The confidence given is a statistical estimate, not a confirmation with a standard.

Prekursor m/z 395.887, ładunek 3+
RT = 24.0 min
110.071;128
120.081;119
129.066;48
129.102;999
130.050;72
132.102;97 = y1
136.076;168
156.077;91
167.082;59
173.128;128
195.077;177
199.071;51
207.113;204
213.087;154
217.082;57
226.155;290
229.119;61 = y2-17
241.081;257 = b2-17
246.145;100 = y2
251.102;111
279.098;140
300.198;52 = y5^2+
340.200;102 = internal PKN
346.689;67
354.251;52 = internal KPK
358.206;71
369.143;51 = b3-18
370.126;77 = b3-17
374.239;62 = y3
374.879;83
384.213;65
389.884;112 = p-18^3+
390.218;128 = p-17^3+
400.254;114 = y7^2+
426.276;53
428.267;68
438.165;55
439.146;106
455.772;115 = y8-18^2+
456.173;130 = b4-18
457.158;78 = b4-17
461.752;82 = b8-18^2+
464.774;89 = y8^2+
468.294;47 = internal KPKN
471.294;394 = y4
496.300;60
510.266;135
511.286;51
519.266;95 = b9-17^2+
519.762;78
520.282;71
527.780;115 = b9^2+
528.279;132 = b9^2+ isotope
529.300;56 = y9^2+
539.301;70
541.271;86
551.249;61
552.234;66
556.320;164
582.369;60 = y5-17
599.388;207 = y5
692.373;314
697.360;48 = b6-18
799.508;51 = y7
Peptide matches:
* QEESIKPKNI (confidence 99%)
Modifications: none
Elemental formula: C51H88N14O18
Share of listed intensity explained: 39%
Bonds covered: 8 of 9
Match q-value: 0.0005
Protein match: Eukaryotic translation initiation factor 3 subunit K (EIF3K, Q9UBQ5)
Measured neutral mass: 1184.639 Da

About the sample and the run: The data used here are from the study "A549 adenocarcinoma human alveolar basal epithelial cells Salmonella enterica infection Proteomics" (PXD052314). Organisms in this study: Escherichia coli and Homo sapiens. Conditions of this sample: strain: A549; material: cells. Protease: none. Note that the data were acquired on Orbitrap Exploris 480 with HCD fragmentation.